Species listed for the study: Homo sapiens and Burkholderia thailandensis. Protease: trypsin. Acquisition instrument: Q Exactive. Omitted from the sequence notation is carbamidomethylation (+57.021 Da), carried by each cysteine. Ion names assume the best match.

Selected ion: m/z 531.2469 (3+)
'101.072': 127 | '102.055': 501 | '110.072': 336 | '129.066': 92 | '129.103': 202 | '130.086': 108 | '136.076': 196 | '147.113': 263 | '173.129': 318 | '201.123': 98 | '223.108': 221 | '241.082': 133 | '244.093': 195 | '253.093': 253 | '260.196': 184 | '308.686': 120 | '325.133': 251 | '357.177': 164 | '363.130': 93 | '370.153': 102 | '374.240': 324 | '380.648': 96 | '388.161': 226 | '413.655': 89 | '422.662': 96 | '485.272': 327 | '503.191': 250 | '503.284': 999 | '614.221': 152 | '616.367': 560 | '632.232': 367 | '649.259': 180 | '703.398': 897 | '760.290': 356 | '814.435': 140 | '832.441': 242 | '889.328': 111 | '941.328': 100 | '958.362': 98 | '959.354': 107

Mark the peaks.
101.07 is immonium Q | 102.06 is immonium E | 110.07 is immonium H | 129.10 is y1-H2O | 130.09 is y1-NH3 | 136.08 is immonium Y | 147.11 is y1 | 173.13 is internal-SI-CO | 201.12 is internal-SI | 223.11 is a2 | 244.09 is internal-EN | 253.09 is internal-HD | 260.20 is y2 | 308.69 is y5²⁺ | 357.18 is internal-IEN | 370.15 is b3-H2O | 374.24 is y3 | 380.65 is b6²⁺ | 388.16 is b3 | 485.27 is y4-H2O | 503.19 is b4 | 503.28 is y4 | 614.22 is b5-H2O | 616.37 is y5 | 632.23 is b5 | 703.40 is y6 | 760.29 is b6 | 814.44 is y7-H2O | 832.44 is y7 | 889.33 is b7 | 958.36 is b8-H2O

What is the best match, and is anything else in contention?
SYHDEQESIENLK (99%)

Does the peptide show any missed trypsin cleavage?
It has none.